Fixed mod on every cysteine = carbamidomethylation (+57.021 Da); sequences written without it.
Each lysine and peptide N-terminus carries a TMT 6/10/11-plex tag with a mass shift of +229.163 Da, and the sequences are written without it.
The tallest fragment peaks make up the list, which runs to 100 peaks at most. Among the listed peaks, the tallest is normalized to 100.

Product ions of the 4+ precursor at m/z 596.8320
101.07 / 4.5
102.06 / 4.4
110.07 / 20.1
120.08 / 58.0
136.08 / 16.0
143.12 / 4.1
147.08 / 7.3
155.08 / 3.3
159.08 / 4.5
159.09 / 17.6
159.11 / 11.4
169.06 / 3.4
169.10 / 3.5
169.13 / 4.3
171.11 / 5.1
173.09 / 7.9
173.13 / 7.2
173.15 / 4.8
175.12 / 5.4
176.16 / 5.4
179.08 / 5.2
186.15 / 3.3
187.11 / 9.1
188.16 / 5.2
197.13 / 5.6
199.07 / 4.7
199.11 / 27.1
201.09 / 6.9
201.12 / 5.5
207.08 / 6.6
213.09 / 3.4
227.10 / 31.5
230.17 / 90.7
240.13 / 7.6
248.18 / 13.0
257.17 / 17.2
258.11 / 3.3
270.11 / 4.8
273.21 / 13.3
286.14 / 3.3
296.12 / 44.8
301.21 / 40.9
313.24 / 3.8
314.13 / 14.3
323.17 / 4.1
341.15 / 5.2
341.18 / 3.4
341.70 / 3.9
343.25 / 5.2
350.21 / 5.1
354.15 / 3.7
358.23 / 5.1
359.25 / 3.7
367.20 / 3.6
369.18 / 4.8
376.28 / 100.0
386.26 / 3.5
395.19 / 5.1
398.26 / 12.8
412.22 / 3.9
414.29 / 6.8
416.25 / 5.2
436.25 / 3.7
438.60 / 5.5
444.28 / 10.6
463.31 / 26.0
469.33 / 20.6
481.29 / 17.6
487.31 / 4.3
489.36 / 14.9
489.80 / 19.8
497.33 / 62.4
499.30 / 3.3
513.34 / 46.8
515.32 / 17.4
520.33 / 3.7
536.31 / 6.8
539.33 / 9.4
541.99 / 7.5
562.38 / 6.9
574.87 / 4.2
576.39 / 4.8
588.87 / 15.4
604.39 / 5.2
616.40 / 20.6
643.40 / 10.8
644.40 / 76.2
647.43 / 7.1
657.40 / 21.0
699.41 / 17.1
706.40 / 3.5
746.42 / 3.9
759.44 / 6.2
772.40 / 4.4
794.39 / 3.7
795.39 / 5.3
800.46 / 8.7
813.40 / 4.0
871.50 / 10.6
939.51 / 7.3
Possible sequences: {"APVFPESVAEGTVATWHK": "99%"}
Modifications: only the fixed ones; Monoisotopic mass: 2383.2942 Da; Mass error: +2.0 ppm; Share of listed intensity explained: 68%; Backbone bonds with an ion: 10 of 17; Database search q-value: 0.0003; Order not fixed by the main ion series: P5-G11, T12-V13
Explained peaks:
102.06	Imm-E
110.07	Imm-H
120.08	Imm-F
143.12	int VA-CO
155.08	int AT-H2O
159.08	int GT
159.09	Imm-W
159.11	int SV-CO
169.10	int SV-H2O
169.13	int PV-CO
171.11	int VA
173.09	int AT
173.13	int TV-CO
187.11	int SV
197.13	int PV
199.11	int PE-CO
201.09	int AE
201.12	int TV
227.10	int PE
230.17	intact tag
257.17	y2++
258.11	int AEG
273.21	a1+
296.12	int PES-H2O
301.21	b1+
314.13	int PES
341.70	y3-NH3++
350.21	y3++
359.25	y1-NH3+
376.28	y1+
398.26	b2+
436.25	y5++
469.33	a3+
497.33	b3+
513.34	y2+
536.31	y7++
616.40	a4+
644.40	b4+
699.41	y3+
800.46	y4+
871.50	y5+
939.51	b7-H2O+

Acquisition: Proteins were proteolysed with trypsin. Precursors were fragmented using HCD; instrument: Q Exactive HF.